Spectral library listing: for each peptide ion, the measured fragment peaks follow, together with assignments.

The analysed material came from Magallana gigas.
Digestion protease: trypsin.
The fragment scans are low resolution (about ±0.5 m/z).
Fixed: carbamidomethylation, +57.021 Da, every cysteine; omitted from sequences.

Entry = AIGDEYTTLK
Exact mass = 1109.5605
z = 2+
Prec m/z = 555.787
      idx        mz      Int. annotation
=======================================
        1    157.17         2
        2    185.07        11        b2
        3    186.20         2
        4    242.26         3
        5    357.30         2        b4
        6    361.32         4        y3
        7    396.79         1
        8    415.34         1
        9    428.32         3
       10    440.28         1
       11    459.12         2
       12    462.34         7        y4
       13    463.17         1 y4 isotope
       14    463.84         1
       15    468.15         3    b5-H2O
       16    486.12         4        b5
       17    500.42         2
       18    512.19         1
       19    520.40        12     y9 2+
       20    522.22         1
       21    525.84         2
       22    532.72         2
       23    536.23         1
       24    538.27         7
       25    543.98         2
       26    546.97        17 prec-H2O 2+
       27    547.97         2
       28    548.89         2
       29    613.41         2
       30    625.45         9        y5
       31    626.51         4 y5 isotope
       32    631.58         1
       33    640.45         1
       34    649.27         2        b6
       35    650.27         1
       36    710.98         1
       37    726.53         1
       38    750.38         3        b7
       39    754.44         5        y6
       40    755.47         4
       41    839.56         2
       42    851.47         1
       43    869.46         4        y7
       44    870.49         3 y7 isotope
       45    908.44         3    y8-H2O
       46    926.44       100        y8
       47    927.43        55 y8 isotope
       48    928.62         4
       49    964.44         3        b9
//
Certainty: 99%

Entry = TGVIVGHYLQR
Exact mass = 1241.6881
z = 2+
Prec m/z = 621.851
      idx        mz      Int. annotation
=======================================
        1    258.25        20        b3
        2    272.30         8
        3    343.34         7        a4
        4    371.36        13        b4
        5    377.33         7
        6    416.39        10        y3
        7    436.67        13
        8    442.45         7        a5
        9    447.40         9
       10    465.47        10
       11    470.38        12        b5
       12    493.50        41     y8 2+
       13    541.45         7
       14    542.72        11
       15    543.40         8
       16    550.39        10
       17    555.28        42
       18    556.34        10
       19    563.45        11
       20    571.75        18
       21    572.58        23
       22    576.42         7
       23    577.47         6
       24    579.42        21        y4
       25    580.51         8 y4 isotope
       26    589.55        23
       27    590.55        11
       28    599.17        11
       29    600.12        15
       30    603.51        34
       31    604.41        30
       32    605.40         9
       33    609.63        12
       34    610.50        10
       35    612.18        45
       36    613.07        95 prec-H2O 2+
       37    613.94        12
       38    664.45         8        b7
       39    683.42         9
       40    688.48        39
       41    689.50        13
       42    716.49        25        y5
       43    717.47        11 y5 isotope
       44    756.47        12    y6-NH3
       45    773.49       100        y6
       46    774.47        33 y6 isotope
       47    796.56         8
       48    803.49        11
       49    811.63         8
       50    824.32         9
       51    827.47         8        b8
       52    864.34        10
       53    865.44        16
       54    872.55        48        y7
       55    873.52        20 y7 isotope
       56    895.48        10
       57    953.41        11
       58    954.44         7
       59    963.47         7
       60    964.47        18
       61    965.48         7
       62    973.48         7
       63    985.59        10        y8
       64   1017.55         7
//
Certainty: 99%